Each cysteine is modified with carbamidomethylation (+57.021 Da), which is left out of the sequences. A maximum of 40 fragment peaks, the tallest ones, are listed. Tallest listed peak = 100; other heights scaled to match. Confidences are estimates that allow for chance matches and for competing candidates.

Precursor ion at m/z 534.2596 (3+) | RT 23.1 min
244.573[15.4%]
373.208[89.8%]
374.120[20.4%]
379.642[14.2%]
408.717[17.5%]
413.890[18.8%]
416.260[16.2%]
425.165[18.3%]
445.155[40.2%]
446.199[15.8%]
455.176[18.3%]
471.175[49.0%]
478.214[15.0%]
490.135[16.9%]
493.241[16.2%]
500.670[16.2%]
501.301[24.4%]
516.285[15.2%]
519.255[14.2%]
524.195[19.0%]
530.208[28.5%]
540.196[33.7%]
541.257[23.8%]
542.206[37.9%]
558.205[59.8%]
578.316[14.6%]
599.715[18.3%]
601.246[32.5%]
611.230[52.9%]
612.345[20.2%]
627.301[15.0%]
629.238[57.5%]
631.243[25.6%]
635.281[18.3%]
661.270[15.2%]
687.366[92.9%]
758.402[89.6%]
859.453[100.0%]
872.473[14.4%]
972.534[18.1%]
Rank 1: SPEDEALTADAKPEK (0.99)
Modifications: none; Chemical formula: C67H109N17O28; Calculated monoisotopic mass: 1599.7628 Da; Error: -3.6 ppm; Cleavages seen: 7 of 14; Source protein: Antithrombin-III (serpinc1, A0A060WIC1); Protein positions: 85-99
Peak labels: 373.208 -> y3; 374.120 -> internal EDE; 445.155 -> internal EDEA; 471.175 -> internal PEDE; 501.301 -> y4; 530.208 -> a5; 540.196 -> b5-H2O; 542.206 -> internal PEDEA; 558.205 -> b5; 601.246 -> a6; 611.230 -> b6-H2O; 629.238 -> b6; 687.366 -> y6; 758.402 -> y7; 859.453 -> y8; 972.534 -> y9

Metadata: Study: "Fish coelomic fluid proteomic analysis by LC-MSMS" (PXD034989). The protease here was trypsin. Spectra from timsTOF Pro.